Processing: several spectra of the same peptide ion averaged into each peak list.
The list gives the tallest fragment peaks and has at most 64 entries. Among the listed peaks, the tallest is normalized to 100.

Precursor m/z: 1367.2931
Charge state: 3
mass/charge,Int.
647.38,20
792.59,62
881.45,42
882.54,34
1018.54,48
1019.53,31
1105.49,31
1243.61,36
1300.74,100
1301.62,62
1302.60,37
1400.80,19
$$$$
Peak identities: 647.38: y6, 881.45: y8, 1018.54: y9, 1243.61: y11, 1300.74: y12, 1105.49: b10, 1400.80: b26^2, 1019.53: y9 M+1, 1301.62: y12 M+1
Likeliest peptide: APMM(+15.99)QTEDGQIEESYSISAGLDFPSVGPQHAYLNSTGR
Estimated probability: 30%
Runners-up: APM(+15.99)MQTEDGQIEESYSISAGLDFPSVGPQHAYLNSTGR 30%
Localization is not certain.

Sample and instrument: The specimen is from Escherichia coli. Dissociation method: HCD. Expect fragment mass errors of up to 0.5 m/z.